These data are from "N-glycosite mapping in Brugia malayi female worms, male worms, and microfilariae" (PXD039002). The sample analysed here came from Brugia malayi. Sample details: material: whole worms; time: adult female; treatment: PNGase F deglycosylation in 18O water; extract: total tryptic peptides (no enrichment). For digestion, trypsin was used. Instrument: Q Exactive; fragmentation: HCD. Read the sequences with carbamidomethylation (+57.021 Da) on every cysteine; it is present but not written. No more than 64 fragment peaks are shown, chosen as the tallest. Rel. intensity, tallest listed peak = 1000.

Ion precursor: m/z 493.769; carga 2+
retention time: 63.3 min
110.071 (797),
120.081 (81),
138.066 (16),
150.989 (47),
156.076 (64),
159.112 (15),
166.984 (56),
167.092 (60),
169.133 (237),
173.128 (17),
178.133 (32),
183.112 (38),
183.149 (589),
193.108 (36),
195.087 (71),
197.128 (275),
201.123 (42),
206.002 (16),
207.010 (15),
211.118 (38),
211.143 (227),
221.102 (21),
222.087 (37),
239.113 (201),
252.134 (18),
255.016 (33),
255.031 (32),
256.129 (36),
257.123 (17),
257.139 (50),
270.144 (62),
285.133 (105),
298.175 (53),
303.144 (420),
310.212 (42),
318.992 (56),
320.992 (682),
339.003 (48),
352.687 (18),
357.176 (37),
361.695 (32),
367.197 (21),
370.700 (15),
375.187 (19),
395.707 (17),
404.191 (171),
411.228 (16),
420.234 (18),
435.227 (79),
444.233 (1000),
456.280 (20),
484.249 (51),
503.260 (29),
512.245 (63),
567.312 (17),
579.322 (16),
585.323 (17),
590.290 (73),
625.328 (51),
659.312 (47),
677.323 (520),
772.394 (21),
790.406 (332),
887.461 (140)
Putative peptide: VPLSSVTHF (0.99)
Elemental formula: C46H71N11O13; Calculated monoisotopic mass: 985.5233 Da; Cleavages seen: 8 of 8; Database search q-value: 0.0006; Measured neutral mass: 985.523 Da; Order not fixed by the main ion series: none
Annotated peaks:
110.071 (797) (imm. H),
120.081 (81) (imm. F),
138.066 (16) (?),
150.989 (47) (?),
156.076 (64) (?),
159.112 (15) (?),
166.984 (56) (?),
167.092 (60) (?),
169.133 (237) (a2),
173.128 (17) (int. LS-CO),
178.133 (32) (?),
183.112 (38) (int. LS-H2O),
183.149 (589) (int. PL-CO),
193.108 (36) (?),
195.087 (71) (?),
197.128 (275) (b2),
201.123 (42) (int. LS),
206.002 (16) (?),
207.010 (15) (?),
211.118 (38) (int. TH-CO),
211.143 (227) (int. PL),
221.102 (21) (int. TH-H2O),
222.087 (37) (?),
239.113 (201) (int. TH),
252.134 (18) (y4 2+),
255.016 (33) (?),
255.031 (32) (?),
256.129 (36) (?),
257.123 (17) (?),
257.139 (50) (?),
270.144 (62) (?),
285.133 (105) (y2-H2O),
298.175 (53) (int. PLS),
303.144 (420) (y2),
310.212 (42) (b3),
318.992 (56) (?),
320.992 (682) (?),
339.003 (48) (?),
352.687 (18) (?),
357.176 (37) (?),
361.695 (32) (?),
367.197 (21) (?),
370.700 (15) (?),
375.187 (19) (int. SSVT),
395.707 (17) (y7 2+),
404.191 (171) (y3),
411.228 (16) (b8 2+),
420.234 (18) (?),
435.227 (79) (y8-H2O 2+),
444.233 (1000) (y8 2+),
456.280 (20) (?),
484.249 (51) (?),
503.260 (29) (y4),
512.245 (63) (?),
567.312 (17) (?),
579.322 (16) (?),
585.323 (17) (int. PLSSVT),
590.290 (73) (y5),
625.328 (51) (?),
659.312 (47) (y6-H2O),
677.323 (520) (y6),
772.394 (21) (y7-H2O),
790.406 (332) (y7),
887.461 (140) (y8)